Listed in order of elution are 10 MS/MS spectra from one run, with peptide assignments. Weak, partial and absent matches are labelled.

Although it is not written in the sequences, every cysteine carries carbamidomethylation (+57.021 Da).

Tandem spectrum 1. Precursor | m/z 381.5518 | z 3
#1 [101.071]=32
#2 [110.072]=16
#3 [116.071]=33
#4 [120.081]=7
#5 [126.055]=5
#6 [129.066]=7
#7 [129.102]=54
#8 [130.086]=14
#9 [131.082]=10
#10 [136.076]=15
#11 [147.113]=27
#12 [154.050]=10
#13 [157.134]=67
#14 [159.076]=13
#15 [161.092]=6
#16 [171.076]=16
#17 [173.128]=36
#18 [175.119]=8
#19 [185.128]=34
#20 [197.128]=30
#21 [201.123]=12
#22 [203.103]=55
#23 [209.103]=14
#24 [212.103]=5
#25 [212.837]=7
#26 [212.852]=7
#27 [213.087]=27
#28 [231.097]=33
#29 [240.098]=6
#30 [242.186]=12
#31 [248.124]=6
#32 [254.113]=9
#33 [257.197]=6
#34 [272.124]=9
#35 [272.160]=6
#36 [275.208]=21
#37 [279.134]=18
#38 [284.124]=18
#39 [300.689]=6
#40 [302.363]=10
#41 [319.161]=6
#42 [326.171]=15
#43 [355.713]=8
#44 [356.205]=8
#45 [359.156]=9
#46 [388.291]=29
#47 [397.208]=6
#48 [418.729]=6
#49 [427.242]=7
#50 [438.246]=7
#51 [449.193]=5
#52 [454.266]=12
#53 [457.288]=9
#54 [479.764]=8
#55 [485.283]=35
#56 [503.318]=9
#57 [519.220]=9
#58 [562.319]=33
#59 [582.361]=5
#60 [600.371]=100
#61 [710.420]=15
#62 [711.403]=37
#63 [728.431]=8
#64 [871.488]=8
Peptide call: LASE(+14.02)QPDIKK [0.90]
Modifications: methylation on E4
Calculated mass: 1141.6343 Da
Backbone bonds with an ion: 8 of 9
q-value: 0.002
Order not fixed by the main ion series: L1-A2
Ions assigned: 147.113 y1; 275.208 y2; 388.291 y3; 503.318 y4; 600.371 y5; 300.689 y5^2; 728.431 y6; 871.488 y7; 479.764 y8^2; 185.128 b2; 272.160 b3; 129.102 y1-18; 130.086 y1-17; 257.197 y2-18; 582.361 y5-18; 710.420 y6-18; 711.403 y6-17; 355.713 y6-18^2; 356.205 y6-17^2; 427.242 y7-18^2; 397.208 b4-18; 157.134 a2; 326.171 internal PDI; 359.156 internal SE(+14.02)Q; 454.266 internal PDIK; 101.071 imm Q

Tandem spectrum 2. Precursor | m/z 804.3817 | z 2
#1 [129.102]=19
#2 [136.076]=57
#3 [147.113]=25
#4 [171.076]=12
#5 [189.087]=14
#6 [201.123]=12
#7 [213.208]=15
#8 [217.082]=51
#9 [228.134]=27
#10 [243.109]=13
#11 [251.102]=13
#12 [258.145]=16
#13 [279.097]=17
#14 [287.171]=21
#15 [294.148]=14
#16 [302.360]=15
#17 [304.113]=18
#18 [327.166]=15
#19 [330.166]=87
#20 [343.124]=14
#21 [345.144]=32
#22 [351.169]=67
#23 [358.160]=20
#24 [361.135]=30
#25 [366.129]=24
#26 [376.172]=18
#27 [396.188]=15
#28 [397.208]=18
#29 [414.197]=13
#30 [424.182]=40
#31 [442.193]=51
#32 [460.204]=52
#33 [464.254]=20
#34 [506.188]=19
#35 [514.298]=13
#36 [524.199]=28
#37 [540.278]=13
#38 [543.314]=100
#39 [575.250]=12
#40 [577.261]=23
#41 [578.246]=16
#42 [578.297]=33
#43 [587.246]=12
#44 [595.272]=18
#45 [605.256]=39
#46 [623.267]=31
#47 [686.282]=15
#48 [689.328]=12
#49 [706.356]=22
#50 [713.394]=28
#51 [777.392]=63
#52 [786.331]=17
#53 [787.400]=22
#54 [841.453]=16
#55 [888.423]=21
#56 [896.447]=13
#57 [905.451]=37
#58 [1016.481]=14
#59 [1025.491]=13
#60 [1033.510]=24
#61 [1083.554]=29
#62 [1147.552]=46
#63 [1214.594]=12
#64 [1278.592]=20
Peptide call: TDIMNQQAQNLGM(+15.99)K [0.99]
Modifications: oxidation on M13
Calculated mass: 1606.7443 Da
Backbone bonds with an ion: 12 of 13
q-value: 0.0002
Order not fixed by the main ion series: T1-D2
Ions assigned: 147.113 y1; 294.148 y2; 351.169 y3; 464.254 y4; 578.297 y5; 706.356 y6; 777.392 y7; 905.451 y8; 1033.510 y9; 1147.552 y10; 1278.592 y11; 217.082 b2; 330.166 b3; 575.250 b5; 129.102 y1-18; 287.171 y3-64; 514.298 y5-64; 689.328 y6-17; 713.394 y7-64; 841.453 y8-64; 888.423 y8-17; 1016.481 y9-17; 1083.554 y10-64; 1214.594 y11-64; 686.282 b6-17; 189.087 a2

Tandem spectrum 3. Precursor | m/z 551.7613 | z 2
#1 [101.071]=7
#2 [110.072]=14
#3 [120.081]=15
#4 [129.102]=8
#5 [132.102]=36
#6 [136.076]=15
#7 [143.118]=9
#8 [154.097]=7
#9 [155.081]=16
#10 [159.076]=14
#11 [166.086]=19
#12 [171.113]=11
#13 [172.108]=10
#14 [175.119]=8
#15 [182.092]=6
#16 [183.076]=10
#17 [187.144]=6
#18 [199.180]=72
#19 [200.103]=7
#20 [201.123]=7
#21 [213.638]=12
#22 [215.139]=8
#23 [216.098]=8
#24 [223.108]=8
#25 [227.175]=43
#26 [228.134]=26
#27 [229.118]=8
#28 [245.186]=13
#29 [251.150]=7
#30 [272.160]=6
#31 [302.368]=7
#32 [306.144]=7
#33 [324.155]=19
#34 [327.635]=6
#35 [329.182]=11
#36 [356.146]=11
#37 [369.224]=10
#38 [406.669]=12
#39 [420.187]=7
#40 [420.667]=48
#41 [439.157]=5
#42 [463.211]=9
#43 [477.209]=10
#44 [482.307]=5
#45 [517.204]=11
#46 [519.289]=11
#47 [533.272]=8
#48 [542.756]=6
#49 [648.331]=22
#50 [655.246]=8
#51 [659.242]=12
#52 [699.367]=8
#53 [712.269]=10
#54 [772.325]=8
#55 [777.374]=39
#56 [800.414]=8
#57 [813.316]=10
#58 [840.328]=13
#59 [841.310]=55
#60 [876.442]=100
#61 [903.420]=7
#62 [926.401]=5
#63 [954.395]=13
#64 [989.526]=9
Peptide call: QAGYDHGEIL [0.75]
Ions assigned: 132.102 y1; 245.186 y2; 903.420 y8; 200.103 b2; 420.187 b4; 227.175 y2-18; 182.092 b2-18; 183.076 b2-17; 517.204 b5-18; 655.246 b6-17; 327.635 b6-18^2; 712.269 b7-17; 356.146 b7-18^2; 840.328 b8-18; 841.310 b8-17; 420.667 b8-18^2; 954.395 b9-17; 477.209 b9-18^2; 101.071 a1; 172.108 a2; 542.756 precursor-18^2; 439.157 internal DHGE; 110.072 imm H; 136.076 imm Y

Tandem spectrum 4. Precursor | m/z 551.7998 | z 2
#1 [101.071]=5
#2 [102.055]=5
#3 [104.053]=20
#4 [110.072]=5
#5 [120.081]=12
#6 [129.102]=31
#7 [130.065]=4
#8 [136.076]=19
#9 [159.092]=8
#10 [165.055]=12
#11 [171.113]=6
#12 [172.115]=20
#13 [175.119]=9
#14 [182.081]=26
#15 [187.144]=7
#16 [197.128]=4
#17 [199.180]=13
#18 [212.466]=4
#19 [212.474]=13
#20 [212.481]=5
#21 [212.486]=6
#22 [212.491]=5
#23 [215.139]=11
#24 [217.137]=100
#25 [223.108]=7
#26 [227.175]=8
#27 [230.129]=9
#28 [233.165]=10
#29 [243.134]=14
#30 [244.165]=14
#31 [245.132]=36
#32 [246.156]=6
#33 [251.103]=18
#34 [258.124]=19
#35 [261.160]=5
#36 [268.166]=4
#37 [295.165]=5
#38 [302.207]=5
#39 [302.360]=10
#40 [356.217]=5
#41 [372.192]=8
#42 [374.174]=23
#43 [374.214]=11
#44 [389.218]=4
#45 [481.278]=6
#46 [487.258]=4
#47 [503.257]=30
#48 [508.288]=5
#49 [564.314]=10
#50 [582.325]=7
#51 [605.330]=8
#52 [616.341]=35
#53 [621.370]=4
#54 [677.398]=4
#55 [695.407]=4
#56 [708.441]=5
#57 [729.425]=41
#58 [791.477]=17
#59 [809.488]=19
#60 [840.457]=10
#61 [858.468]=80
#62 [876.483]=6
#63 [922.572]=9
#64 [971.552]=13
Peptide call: MLQ(+0.98)LLEQAR [0.99]
Modifications: deamidation on Q3
Calculated mass: 1101.5852 Da
Backbone bonds with an ion: 8 of 8
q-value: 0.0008
Order not fixed by the main ion series: none
Ions assigned: 175.119 y1; 246.156 y2; 374.214 y3; 503.257 y4; 616.341 y5; 729.425 y6; 858.468 y7; 971.552 y8; 245.132 b2; 374.174 b3; 487.258 b4; 840.457 y7-18; 217.137 a2; 199.180 internal LL-28; 215.139 internal LQ(+0.98)-28; 227.175 internal LL; 243.134 internal LQ(+0.98); 356.217 internal LQ(+0.98)L; 101.071 imm Q; 102.055 imm E; 104.053 imm M

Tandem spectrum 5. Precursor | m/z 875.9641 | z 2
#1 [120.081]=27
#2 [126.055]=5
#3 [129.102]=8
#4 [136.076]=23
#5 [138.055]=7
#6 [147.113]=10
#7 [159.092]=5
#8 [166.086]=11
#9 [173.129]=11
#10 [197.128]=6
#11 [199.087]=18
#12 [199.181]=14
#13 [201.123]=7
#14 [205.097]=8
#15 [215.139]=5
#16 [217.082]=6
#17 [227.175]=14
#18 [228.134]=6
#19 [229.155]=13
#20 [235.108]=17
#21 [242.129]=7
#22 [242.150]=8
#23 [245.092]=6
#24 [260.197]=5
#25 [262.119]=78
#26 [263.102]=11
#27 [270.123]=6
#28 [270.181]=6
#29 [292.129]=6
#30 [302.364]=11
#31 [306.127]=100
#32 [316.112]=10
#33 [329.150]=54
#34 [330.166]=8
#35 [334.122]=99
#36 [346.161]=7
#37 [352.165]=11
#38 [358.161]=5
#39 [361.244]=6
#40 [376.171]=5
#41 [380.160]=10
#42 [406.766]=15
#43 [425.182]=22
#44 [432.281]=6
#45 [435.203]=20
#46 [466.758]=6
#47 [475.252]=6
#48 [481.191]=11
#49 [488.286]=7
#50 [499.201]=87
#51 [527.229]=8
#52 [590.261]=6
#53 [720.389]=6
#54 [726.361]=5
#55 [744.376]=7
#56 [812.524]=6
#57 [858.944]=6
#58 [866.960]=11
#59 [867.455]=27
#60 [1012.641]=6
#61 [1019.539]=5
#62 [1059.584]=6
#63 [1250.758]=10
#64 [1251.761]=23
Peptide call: QLANHQWEQALATLK [0.55]
Ions assigned: 147.113 y1; 260.197 y2; 361.244 y3; 432.281 y4; 1059.584 y9; 242.150 b2; 129.102 y1-18; 866.960 precursor-18^2; 867.455 precursor-17^2; 159.092 imm W

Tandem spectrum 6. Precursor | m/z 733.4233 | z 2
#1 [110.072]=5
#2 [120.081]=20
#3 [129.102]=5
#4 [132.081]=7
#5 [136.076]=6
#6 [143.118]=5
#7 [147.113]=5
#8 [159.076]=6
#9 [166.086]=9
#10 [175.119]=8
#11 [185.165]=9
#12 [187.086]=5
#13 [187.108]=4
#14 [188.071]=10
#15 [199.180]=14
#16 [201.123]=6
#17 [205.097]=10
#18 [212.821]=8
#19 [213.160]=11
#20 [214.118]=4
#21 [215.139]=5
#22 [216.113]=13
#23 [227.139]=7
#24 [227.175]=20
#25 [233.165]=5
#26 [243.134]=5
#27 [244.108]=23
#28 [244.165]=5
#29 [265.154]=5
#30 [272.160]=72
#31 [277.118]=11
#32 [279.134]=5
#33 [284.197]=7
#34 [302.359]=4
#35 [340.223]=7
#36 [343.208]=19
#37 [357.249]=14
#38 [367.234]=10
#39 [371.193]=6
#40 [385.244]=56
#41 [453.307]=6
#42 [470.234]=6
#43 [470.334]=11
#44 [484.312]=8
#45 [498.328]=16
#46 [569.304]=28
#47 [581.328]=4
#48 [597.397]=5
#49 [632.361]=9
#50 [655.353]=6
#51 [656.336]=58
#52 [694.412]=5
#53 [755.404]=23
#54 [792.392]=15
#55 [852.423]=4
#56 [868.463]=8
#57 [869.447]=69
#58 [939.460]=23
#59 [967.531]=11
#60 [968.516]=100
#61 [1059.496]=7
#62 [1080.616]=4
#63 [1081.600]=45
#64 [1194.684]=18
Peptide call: TGILIVNVSPQ(+0.98)PAR [0.98]
Modifications: deamidation on Q11
Calculated mass: 1464.8300 Da
Backbone bonds with an ion: 10 of 13
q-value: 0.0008
Species: Legionella pneumophila
Order not fixed by the main ion series: T1-G2, P10-Q11, P12-A13
Ions assigned: 175.119 y1; 343.208 y3; 569.304 y5; 656.336 y6; 755.404 y7; 869.447 y8; 968.516 y9; 1081.600 y10; 1194.684 y11; 159.076 b2; 272.160 b3; 385.244 b4; 498.328 b5; 597.397 b6; 852.423 y8-17; 367.234 b4-18; 694.412 b7-17; 244.165 a3; 357.249 a4; 470.334 a5; 185.165 internal IV-28; 187.108 internal VS; 199.180 internal IL-28; 213.160 internal IV; 214.118 internal VN; 227.175 internal IL; 284.197 internal GIL

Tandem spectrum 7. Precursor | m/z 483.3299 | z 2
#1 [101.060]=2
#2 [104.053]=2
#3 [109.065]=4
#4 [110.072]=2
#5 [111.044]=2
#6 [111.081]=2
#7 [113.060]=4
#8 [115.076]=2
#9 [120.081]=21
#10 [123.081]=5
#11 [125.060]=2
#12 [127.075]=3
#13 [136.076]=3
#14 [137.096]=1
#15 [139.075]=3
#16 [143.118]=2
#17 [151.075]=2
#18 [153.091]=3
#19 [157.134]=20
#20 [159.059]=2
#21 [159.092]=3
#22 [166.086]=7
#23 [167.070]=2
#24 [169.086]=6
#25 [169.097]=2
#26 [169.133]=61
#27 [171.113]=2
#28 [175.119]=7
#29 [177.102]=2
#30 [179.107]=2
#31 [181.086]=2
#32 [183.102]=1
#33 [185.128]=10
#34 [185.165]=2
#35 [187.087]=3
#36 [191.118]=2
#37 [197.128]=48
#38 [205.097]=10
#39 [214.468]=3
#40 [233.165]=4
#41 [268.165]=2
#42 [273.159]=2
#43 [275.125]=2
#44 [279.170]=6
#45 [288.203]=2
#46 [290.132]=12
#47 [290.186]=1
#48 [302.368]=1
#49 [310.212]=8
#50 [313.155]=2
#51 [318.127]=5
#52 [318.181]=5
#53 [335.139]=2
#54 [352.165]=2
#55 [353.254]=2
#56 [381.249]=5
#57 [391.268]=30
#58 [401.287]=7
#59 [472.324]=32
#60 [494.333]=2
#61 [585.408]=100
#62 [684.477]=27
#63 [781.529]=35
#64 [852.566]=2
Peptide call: LAPVIALLR [0.99]
Modifications: none
Calculated mass: 964.6433 Da
Backbone bonds with an ion: 8 of 8
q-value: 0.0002
Order not fixed by the main ion series: none
Ions assigned: 175.119 y1; 288.203 y2; 401.287 y3; 472.324 y4; 585.408 y5; 684.477 y6; 781.529 y7; 391.268 y7^2; 852.566 y8; 185.128 b2; 381.249 b4; 494.333 b5; 157.134 a2; 353.254 a4; 169.097 internal AP; 169.133 internal PV-28; 197.128 internal PV; 268.165 internal APV; 310.212 internal PVI

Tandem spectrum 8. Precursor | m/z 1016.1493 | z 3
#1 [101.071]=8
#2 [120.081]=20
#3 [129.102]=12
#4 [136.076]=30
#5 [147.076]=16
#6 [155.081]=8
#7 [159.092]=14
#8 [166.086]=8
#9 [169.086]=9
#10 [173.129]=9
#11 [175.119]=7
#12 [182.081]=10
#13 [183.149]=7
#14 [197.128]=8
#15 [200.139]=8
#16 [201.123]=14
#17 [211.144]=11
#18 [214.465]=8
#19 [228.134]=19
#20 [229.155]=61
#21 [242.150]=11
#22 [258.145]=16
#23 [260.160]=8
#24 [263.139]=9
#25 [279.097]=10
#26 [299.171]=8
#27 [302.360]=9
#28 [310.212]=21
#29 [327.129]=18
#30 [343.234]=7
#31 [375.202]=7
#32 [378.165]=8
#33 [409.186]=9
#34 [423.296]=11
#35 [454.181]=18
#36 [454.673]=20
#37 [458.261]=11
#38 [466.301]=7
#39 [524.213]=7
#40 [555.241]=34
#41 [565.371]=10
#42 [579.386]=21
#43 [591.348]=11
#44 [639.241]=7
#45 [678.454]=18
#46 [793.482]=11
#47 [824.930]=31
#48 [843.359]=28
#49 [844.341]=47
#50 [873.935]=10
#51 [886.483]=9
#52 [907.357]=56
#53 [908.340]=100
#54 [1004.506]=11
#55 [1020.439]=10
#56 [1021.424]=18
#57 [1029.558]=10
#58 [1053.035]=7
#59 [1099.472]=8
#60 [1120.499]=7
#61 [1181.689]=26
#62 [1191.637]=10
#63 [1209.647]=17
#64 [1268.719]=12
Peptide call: IPVIGVVDTNNSPDNIDYVIPGN(+0.98)DDSM(+15.99)R [0.90]
Modifications: deamidation on N23 and oxidation on M27
Calculated mass: 3045.4237 Da
Backbone bonds with an ion: 14 of 27
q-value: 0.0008
Species: Legionella pneumophila
Order not fixed by the main ion series: I1-P2, G5-V6, T9-S12, P13-Y18, P21-N23, S26-M27
Ions assigned: 175.119 y1; 409.186 y3; 524.213 y4; 639.241 y5; 908.340 y8; 454.673 y8^2; 1021.424 y9; 1120.499 y10; 211.144 b2; 310.212 b3; 423.296 b4; 579.386 b6; 678.454 b7; 793.482 b8; 1209.647 b12; 844.341 y8-64; 1191.637 b12-18; 183.149 a2; 327.129 internal PDN; 378.165 internal DYV; 466.301 internal PVIGV; 555.241 internal PDNID; 565.371 internal PVIGVV; 136.076 imm Y

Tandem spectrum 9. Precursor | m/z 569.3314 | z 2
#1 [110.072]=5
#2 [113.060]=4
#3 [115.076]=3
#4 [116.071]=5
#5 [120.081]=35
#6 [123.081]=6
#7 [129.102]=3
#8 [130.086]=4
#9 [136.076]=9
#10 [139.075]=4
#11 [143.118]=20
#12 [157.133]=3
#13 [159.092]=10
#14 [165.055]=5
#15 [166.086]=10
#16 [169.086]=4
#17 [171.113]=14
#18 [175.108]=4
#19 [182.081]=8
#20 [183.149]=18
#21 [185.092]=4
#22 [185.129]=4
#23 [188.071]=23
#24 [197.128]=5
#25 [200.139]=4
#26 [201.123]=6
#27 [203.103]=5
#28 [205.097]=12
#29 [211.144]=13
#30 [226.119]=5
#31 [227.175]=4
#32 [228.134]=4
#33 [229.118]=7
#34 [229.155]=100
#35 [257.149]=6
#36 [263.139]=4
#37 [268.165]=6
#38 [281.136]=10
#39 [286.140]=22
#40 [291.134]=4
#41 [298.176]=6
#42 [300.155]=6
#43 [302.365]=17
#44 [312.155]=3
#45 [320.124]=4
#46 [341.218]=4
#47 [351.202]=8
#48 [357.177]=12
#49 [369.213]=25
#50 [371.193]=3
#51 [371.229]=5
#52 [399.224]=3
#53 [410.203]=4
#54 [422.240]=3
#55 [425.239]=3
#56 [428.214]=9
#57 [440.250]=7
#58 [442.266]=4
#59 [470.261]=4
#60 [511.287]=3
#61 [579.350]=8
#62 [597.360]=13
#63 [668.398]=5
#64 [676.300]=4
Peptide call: GIDLAAPIGTPI [0.99]
Modifications: none
Calculated mass: 1136.6441 Da
Backbone bonds with an ion: 6 of 11
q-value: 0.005
Order not fixed by the main ion series: G1-I2, P7-T10, P11-I12
Ions assigned: 229.155 y2; 597.360 y6; 668.398 y7; 171.113 b2; 286.140 b3; 399.224 b4; 470.261 b5; 211.144 y2-18; 369.213 y4-18; 579.350 y6-18; 143.118 a2; 371.229 a4; 442.266 a5; 268.165 internal PIG; 300.155 internal DLA; 371.193 internal DLAA

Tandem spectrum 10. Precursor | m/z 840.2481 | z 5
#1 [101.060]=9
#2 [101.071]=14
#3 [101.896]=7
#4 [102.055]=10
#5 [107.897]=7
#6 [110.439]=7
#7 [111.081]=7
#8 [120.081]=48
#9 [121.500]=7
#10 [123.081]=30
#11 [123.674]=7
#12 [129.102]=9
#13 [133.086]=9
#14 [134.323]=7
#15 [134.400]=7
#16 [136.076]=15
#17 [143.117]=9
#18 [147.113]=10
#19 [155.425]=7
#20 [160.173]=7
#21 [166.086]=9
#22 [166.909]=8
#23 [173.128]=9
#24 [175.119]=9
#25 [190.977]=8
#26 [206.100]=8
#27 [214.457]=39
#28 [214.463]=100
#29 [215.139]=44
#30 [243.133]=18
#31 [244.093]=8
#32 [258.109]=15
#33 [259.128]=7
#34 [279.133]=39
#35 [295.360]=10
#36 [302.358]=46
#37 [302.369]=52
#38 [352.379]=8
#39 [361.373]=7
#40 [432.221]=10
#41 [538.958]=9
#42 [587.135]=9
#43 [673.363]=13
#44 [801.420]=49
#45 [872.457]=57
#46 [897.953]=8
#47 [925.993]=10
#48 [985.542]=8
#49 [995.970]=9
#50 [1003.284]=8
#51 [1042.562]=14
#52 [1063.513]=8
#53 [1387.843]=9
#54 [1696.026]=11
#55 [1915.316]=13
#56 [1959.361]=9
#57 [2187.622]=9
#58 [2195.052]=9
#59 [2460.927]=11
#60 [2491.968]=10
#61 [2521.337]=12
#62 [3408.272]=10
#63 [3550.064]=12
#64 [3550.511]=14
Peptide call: EISDN(+0.98)LGVPVHLNIEEVKKPELDATLVAEGIAQQLEQR with an M+1 precursor [0.30]; EISDNLGVPVHLN(+0.98)IEEVKKPELDATLVAEGIAQQLEQR with an M+1 precursor [0.30]
Ions assigned (first sequence): 175.119 y1; 432.221 y3; 673.363 y5; 801.420 y6; 872.457 y7; 985.542 y8; 1042.562 y9; 243.133 b2; 102.055 a1; 215.139 a2; 258.109 internal AEG; 101.071 imm Q

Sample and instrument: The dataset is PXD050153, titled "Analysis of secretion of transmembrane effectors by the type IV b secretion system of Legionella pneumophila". This one is from Legionella pneumophila. enzyme=trypsin. Run on Q Exactive, fragmented with HCD.